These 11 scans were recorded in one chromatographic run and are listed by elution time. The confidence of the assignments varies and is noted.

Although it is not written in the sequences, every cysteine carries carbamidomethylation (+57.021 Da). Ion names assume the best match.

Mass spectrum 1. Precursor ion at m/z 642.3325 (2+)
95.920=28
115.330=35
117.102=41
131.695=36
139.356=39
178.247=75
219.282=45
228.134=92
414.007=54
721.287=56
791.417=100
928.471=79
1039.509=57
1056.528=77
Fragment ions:
791.42  y(7)
928.47  y(8) +H
1056.53  y(9) +Q
228.13  b(2) +VQ
1039.51  y(9)-NH3
Peptide matches:
1. VQQHGTTE[Methyl]EIK (prob. 20%)
2. VQQHGTTEE[Methyl]IK (prob. 20%)
3. something else (prob. 60%)
Too few site-determining ions to place the modification firmly.
Neutral mass: 1282.650 Da

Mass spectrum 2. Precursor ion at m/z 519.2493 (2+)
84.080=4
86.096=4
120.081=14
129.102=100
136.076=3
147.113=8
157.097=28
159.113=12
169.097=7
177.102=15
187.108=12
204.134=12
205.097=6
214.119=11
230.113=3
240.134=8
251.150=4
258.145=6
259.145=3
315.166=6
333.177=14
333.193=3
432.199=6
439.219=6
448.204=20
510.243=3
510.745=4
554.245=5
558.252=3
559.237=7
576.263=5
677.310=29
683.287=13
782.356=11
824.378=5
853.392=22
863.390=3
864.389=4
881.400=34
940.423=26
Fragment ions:
147.11  y(1) +K
204.13  y(2) +G
333.18  y(3) +E
448.20  y(4) +N[Deamidated]
576.26  y(5) +Q
677.31  y(6) +T
824.38  y(7) +F
881.40  y(8) +G
157.10  b(2) +GV
214.12  b(3) +G
187.11  y(2)-NH3
315.17  y(3)-H2O
558.25  y(5)-H2O
559.24  y(5)-NH3
863.39  y(8)-H2O
432.20  y(8)-H2O 2+
129.10  a(2)
510.24  parent-H2O 2+
177.10  internal GF-CO
205.10  internal GF
230.11  internal TQ
84.08  imm. K-NH3
120.08  imm. F
510.75  parent-H2O 2+ M+1
864.39  y(8)-H2O M+1
Peptide matches:
1. GVGFTQN[Deamidated]EGK (prob. 99%)
Formula: C44H68N12O17
Calculated monoisotopic mass: 1036.4825 Da
Explained intensity: 73%
Bonds covered: 8 of 9
Neutral mass: 1036.484 Da
Residues whose order the peaks leave open: G1-V2

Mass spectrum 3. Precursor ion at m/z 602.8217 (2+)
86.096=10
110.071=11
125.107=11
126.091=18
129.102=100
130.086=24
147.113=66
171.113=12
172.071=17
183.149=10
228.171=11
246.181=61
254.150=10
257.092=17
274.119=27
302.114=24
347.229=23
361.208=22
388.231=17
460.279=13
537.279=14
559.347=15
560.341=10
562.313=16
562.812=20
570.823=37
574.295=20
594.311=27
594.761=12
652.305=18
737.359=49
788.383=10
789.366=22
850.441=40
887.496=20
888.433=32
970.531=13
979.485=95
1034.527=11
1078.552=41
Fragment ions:
147.11  y(1) +K
246.18  y(2) +V
347.23  y(3) +T
560.34  y(5) +NV
887.50  y(8) +NNV
1034.53  y(9) +M[Oxidation]
171.11  b(1) +[Acetyl]-K
129.10  y(1)-H2O
130.09  y(1)-NH3
228.17  y(2)-H2O
970.53  y(9)-CH4SO
254.15  b(2)-CH4SO
570.82  parent-CH4SO 2+
594.31  parent-NH3 2+
Peptide matches:
1. [Acetyl]-KM[Oxidation]NNVNVTVK (prob. 90%)
Formula: C50H89N15O17S
Calculated monoisotopic mass: 1203.6282 Da
Explained intensity: 41%
Bonds covered: 6 of 9
Neutral mass: 1203.629 Da
Residues whose order the peaks leave open: N3-V5, N6-V7

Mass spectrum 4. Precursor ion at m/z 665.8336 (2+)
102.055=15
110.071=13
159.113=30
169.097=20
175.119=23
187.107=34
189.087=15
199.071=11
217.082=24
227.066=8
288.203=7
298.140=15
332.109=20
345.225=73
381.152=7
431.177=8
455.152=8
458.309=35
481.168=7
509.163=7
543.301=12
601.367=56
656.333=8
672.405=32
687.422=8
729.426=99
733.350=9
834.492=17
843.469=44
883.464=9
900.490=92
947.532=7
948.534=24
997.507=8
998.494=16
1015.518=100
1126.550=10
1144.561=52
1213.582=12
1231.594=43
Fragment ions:
175.12  y(1) +R
288.20  y(2) +L
345.23  y(3) +G
458.31  y(4) +I
601.37  y(5) +E[Methyl]
672.41  y(6) +A
729.43  y(7) +G
843.47  y(8) +N
900.49  y(9) +G
1015.52  y(10) +D
1144.56  y(11) +E
1231.59  y(12) +S
187.11  b(2) +VS
431.18  b(4) +ED
883.46  y(9)-NH3
997.51  y(10)-H2O
998.49  y(10)-NH3
1126.55  y(11)-H2O
1213.58  y(12)-H2O
169.10  b(2)-H2O
298.14  b(3)-H2O
159.11  a(2)
189.09  internal SE-CO
199.07  internal SE-H2O
217.08  internal SE
332.11  internal SED
102.06  imm. E
Peptide matches:
1. VSEDGNGAE[Methyl]IGLR (prob. 90%)
Formula: C54H91N17O22
Calculated monoisotopic mass: 1329.6525 Da
Explained intensity: 87%
Bonds covered: 12 of 12
Neutral mass: 1329.653 Da
Residues whose order the peaks leave open: none

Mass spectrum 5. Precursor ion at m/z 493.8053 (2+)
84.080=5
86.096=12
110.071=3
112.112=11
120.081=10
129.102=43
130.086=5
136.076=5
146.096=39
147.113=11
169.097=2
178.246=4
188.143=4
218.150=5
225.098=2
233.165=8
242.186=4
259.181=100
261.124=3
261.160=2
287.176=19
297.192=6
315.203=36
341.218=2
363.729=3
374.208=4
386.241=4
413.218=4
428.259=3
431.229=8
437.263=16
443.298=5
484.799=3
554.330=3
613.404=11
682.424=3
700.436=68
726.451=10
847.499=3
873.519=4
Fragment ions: no assignments
Peptide matches: unidentified
Neutral mass: 985.596 Da

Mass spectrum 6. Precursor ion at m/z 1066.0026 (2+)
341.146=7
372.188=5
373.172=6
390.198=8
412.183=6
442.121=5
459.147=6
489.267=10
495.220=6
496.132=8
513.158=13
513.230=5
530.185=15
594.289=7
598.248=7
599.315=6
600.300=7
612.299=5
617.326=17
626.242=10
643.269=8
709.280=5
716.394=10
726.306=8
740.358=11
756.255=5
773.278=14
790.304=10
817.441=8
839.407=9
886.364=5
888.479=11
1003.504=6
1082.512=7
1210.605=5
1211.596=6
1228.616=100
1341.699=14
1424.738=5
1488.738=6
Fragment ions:
390.20  y(3) +QDK
489.27  y(4) +V
617.33  y(5) +Q
716.39  y(6) +V
817.44  y(7) +T
888.48  y(8) +A
1003.50  y(9) +D
1228.62  y(11) +PQ
1341.70  y(12) +I
1488.74  y(13) +M[Oxidation]
459.15  b(4)
530.19  b(5) +A
643.27  b(6) +L
790.30  b(7) +M[Oxidation]
372.19  y(3)-H2O
373.17  y(3)-NH3
599.32  y(5)-H2O
600.30  y(5)-NH3
1210.61  y(11)-H2O
1211.60  y(11)-NH3
1424.74  y(13)-CH4SO
442.12  b(4)-NH3
513.16  b(5)-NH3
626.24  b(6)-NH3
726.31  b(7)-CH4SO
773.28  b(7)-NH3
886.36  b(8)-NH3
341.15  internal PQD
412.18  internal PQDA
513.23  internal PQDAT
612.30  internal PQDATV
Peptide matches:
1. NDN[Deamidated]NALM[Oxidation]IPQDATVQVQDK (prob. 55%)
2. NDNN[Deamidated]ALM[Oxidation]IPQDATVQVQDK (prob. 35%)
3. N[Deamidated]DNNALM[Oxidation]IPQDATVQVQDK (prob. 5%)
Too few site-determining ions to place the modification firmly.
Neutral mass: 2129.991 Da

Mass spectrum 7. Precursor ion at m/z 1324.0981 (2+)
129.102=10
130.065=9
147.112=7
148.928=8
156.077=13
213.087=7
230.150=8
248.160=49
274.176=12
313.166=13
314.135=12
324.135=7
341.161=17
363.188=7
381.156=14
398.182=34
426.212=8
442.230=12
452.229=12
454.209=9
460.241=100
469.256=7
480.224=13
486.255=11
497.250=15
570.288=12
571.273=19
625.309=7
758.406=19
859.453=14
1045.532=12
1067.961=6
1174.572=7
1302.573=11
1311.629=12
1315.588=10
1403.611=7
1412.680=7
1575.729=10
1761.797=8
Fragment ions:
147.11  y(1) +K
248.16  y(2) +T
363.19  y(3) +D
460.24  y(4) +P
758.41  y(7) +GLQ
859.45  y(8) +T
1045.53  y(9) +W
1174.57  y(10) +E
1311.63  y(11) +H
1412.68  y(12) +T
1761.80  y(15) +GEY
341.16  b(2) +[Delta:H(2)C(2)]-QW
398.18  b(3) +G
497.25  b(4) +V
625.31  b(5) +Q
129.10  y(1)-H2O
230.15  y(2)-H2O
442.23  y(4)-H2O
570.29  y(5)-H2O
571.27  y(5)-NH3
324.14  b(2)-NH3
381.16  b(3)-NH3
480.22  b(4)-NH3
313.17  a(2)
469.26  a(4)
1315.59  parent-NH3 2+
213.09  internal PD
314.14  internal PDT
Peptide matches:
1. [Delta:H(2)C(2)]-QWGVQCTGEYTHEWTGLQPDTK (prob. 85%)
2. something else (prob. 15%)
Calculated monoisotopic mass: 2646.1809 Da
Explained intensity: 80%
Bonds covered: 15 of 21
Neutral mass: 2646.182 Da
Residues whose order the peaks leave open: Q1-W2, C6-T7, G8-Y10, G16-Q18

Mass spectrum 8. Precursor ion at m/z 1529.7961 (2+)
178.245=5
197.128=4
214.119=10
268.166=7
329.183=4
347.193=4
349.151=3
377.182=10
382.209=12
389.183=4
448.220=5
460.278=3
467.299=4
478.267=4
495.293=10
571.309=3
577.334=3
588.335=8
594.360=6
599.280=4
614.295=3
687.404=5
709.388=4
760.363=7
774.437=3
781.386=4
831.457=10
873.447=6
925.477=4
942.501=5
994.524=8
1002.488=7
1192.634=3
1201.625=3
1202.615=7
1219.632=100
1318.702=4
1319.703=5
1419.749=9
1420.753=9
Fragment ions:
347.19  y(3) +EAK
460.28  y(4) +I
588.34  y(5) +Q
687.40  y(6) +V
774.44  y(7) +S
831.46  y(8) +G
994.52  y(9) +Y
1219.63  y(11) +PQ
1318.70  y(12) +V
1419.75  y(13) +T
214.12  b(2) +VN
377.18  b(3) +Y
448.22  b(4) +A
942.50  b(9)
329.18  y(3)-H2O
571.31  y(5)-NH3
1201.63  y(11)-H2O
1202.62  y(11)-NH3
925.48  b(9)-NH3
197.13  internal PV
268.17  internal APV
349.15  internal NYA
382.21  internal PVAN
389.18  internal PQY
495.29  internal PVANI
594.36  internal PVANIV
1319.70  y(12) M+1
1420.75  y(13) M+1
Peptide matches:
1. VNYAPVANIVN[Deamidated]GVNNVTVPQYGSVQIEAK (prob. 60%)
2. VNYAPVANIVNGVNN[Deamidated]VTVPQYGSVQIEAK (prob. 15%)
3. VNYAPVANIVNGVN[Deamidated]NVTVPQYGSVQIEAK (prob. 15%)
Neutral mass: 3057.578 Da

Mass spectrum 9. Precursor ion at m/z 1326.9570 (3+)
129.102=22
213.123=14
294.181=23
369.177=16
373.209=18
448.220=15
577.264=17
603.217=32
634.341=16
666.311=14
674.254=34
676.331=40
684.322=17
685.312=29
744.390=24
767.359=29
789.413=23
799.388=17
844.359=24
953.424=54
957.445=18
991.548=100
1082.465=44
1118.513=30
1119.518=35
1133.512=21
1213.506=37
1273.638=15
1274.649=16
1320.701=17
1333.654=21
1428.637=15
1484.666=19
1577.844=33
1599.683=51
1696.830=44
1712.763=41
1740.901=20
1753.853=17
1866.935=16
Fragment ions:
294.18  y(2) +FK
666.31  y(5) +QED
767.36  y(6) +T
953.42  y(8) +GE
1082.47  y(9) +E
1213.51  y(10) +M
1484.67  y(13) +GTI
1599.68  y(14) +N[Deamidated]
1712.76  y(15) +L
448.22  b(4)
577.26  b(5) +E
676.33  b(6) +V
789.41  b(7) +L
1133.51  b(10) +NDD
129.10  y(1)-H2O
Peptide matches:
1. DGKFEVLNDDITFTIDGNTAVLN[Deamidated]GTIMEGETQEDFK via the M+1 peak (prob. 90%)
Formula: C172H265N41O65S
Calculated monoisotopic mass: 3976.8412 Da
Explained intensity: 41%
Bonds covered: 14 of 35
Neutral mass: 3977.849 Da (M+1 peak)
Residues whose order the peaks leave open: D1-F4, N8-D10, I11-V21, G24-I26, G29-E30, Q32-D34, F35-K36

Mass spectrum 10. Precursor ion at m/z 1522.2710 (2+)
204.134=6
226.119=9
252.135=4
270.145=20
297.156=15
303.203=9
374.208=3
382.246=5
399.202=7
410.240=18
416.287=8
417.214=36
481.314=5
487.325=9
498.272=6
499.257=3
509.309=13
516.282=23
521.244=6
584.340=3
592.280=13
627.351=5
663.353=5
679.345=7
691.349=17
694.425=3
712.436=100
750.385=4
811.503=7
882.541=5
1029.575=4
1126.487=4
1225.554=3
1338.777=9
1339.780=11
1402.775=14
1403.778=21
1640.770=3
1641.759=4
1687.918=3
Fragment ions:
204.13  y(2) +GK
303.20  y(3) +V
416.29  y(4) +L
487.33  y(5) +A
712.44  y(7) +PQ
811.50  y(8) +V
882.54  y(9) +A
1029.58  y(10) +M[Oxidation]
1402.78  y(13) +PYL
1641.76  b(14)
1338.78  y(13)-CH4SO
1225.55  b(10)-H2O
297.16  internal PQA
374.21  internal IPY
410.24  internal PQAL
509.31  internal PQALV
521.24  internal PYLM[Oxidation]
592.28  internal PYLM[Oxidation]A
691.35  internal PYLM[Oxidation]AV
1339.78  y(13)-CH4SO M+1
1403.78  y(13) M+1
Peptide matches:
1. [Carbamyl]-LNFVYADETFNGNIPYLM[Oxidation]AVPQALVGK (prob. 30%)
2. something else (prob. 70%)
Neutral mass: 3042.527 Da

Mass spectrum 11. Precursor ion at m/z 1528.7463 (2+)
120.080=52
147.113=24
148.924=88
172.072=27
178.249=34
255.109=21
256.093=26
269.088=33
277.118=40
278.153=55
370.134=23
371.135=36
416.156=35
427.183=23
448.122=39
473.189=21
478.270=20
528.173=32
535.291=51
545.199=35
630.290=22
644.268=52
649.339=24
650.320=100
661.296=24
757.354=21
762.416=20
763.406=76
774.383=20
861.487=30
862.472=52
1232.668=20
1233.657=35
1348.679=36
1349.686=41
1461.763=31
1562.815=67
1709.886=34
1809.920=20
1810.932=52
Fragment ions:
147.11  y(1) +K
278.15  y(2) +M
478.27  y(4) +TV
535.29  y(5) +G
650.32  y(6) +N[Deamidated]
763.41  y(7) +L
862.47  y(8) +V
1233.66  y(12)
1348.68  y(13) +D
1461.76  y(14) +I
1562.82  y(15) +T
1709.89  y(16) +F
1810.93  y(17) +T
172.07  b(2) +GN
661.30  b(6)
774.38  b(7) +L
269.09  b(3)-NH3
416.16  b(4)-NH3
545.20  b(5)-NH3
644.27  b(6)-NH3
757.35  b(7)-NH3
277.12  internal FE
473.19  internal LEDD
120.08  imm. F
1349.69  y(13) M+1
Peptide matches:
1. GNNFEVLEDDITFTIDGNTVVLN[Deamidated]GTVMK (prob. 98%)
Formula: C133H210N32O48S
Calculated monoisotopic mass: 3055.4696 Da
Explained intensity: 69%
Bonds covered: 16 of 27
Neutral mass: 3055.478 Da
Residues whose order the peaks leave open: G1-N2, N3-V6, E8-I11, G17-V20, T25-V26

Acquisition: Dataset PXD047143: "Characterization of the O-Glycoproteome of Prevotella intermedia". Source species: Prevotella intermedia ATCC 25611 = DSM 20706. Sample details: strain: ATCC 25611. Digestion protease: trypsin. Acquired on Orbitrap Fusion Lumos.